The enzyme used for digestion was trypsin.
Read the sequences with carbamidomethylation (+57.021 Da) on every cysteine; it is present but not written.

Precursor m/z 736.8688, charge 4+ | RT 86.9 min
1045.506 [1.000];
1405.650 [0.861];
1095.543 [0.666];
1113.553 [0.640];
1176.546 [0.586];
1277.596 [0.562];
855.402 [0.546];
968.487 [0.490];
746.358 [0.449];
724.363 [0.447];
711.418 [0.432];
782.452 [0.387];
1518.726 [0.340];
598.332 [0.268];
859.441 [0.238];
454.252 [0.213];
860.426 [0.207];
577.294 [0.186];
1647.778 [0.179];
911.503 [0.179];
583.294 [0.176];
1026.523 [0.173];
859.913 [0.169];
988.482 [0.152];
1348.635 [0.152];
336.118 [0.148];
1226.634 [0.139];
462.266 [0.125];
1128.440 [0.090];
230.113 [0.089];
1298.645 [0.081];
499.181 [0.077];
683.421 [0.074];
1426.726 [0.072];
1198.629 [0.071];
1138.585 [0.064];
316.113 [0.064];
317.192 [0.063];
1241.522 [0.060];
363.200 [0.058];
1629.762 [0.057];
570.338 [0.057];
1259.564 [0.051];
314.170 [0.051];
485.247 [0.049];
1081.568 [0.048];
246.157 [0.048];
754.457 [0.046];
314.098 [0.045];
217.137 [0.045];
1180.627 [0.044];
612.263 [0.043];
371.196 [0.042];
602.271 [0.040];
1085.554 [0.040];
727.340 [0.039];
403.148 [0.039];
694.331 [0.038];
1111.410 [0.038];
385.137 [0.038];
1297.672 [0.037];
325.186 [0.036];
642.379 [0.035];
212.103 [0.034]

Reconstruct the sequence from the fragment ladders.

Precursor (4+) at m/z 736.8688: neutral mass 2943.446 Da.

y fragments, read from the C-terminus, starting with one water and one proton (19.018):
y2 246.157: +227.139 = a mass that would fit A + R, or L/I + N, or Q + V
y3 317.192: +71.035 = A
y4 454.252: +137.060 = H
y5 583.294: +129.042 = E
y6 746.358: +163.064 = Y
y7 859.441: +113.083 = L/I
y8 988.482: +129.041 = E
y9 1045.506: +57.024 = G
y10 1176.546: +131.040 = M
y11 1277.596: +101.050 = T
y12 1348.635: +71.039 = A
y13 1405.650: +57.015 = G
y14 1518.726: +113.076 = L/I
y15 1647.778: +129.052 = E
From the last y ion to the intact peptide (MH+): 1296.68 = an unassigned stretch

b ions in order from the N-terminus, measured from a proton (1.007):
b(n) 485.247: +484.240 = an unassigned stretch
b(n) 598.332: +113.085 = L/I
b(n) 711.418: +113.086 = L/I
b(n) 782.452: +71.034 = A
b(n) 911.503: +129.051 = E
b(n) 1026.523: +115.020 = D
b(n) 1113.553: +87.030 = S
b(n) 1226.634: +113.081 = L/I
b(n) 1297.672: +71.038 = A
b(n) 1426.726: +129.054 = E

Combined: [484.240 Da]LLAEDSLAELGATMGELYEHA[227.139 Da]. These steps give only the mass of each gap. L stands for leucine or isoleucine, which have the same mass.

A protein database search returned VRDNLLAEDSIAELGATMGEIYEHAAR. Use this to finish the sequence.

484.240 Da is VRDN, whose residues add up to 484.239.
227.139 Da is AR, whose residues add up to 227.138.
The peptide's calculated mass is 2943.440 Da.

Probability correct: 99%
Fragment ions: y9 1045.506, y13 1405.650, b10-H2O 1095.543, b10 1113.553, y10 1176.546, y11 1277.596, y6 746.358, b6 711.418, b7 782.452, y14 1518.726, b5 598.332, y7 859.441, y4 454.252, y15 1647.778, b8 911.503, y5 583.294, b9 1026.523, y16++ 859.913, y8 988.482, y12 1348.635, b11 1226.634, int GAT 230.113, a6 683.421, b13 1426.726, int AED 316.113, y3 317.192, y15-H2O 1629.762, a5 570.338, int LAE 314.170, b4 485.247, y2 246.157, a7 754.457, int AELG 371.196, a10 1085.554, int AEDS 403.148, y13-H2O++ 694.331, b12 1297.672, int GAT-H2O 212.103
Another precursor seems to contribute: DGYYINGQCGIIMFDVTSR (3+, m/z 737.01): b3 336.118, y3 363.200, y4 462.266, b4 499.181, y5 577.294, b5 612.263, y6 724.363, y7 855.402, y8 968.487, y9 1081.568, b10 1128.440, y10 1138.585, b11 1241.522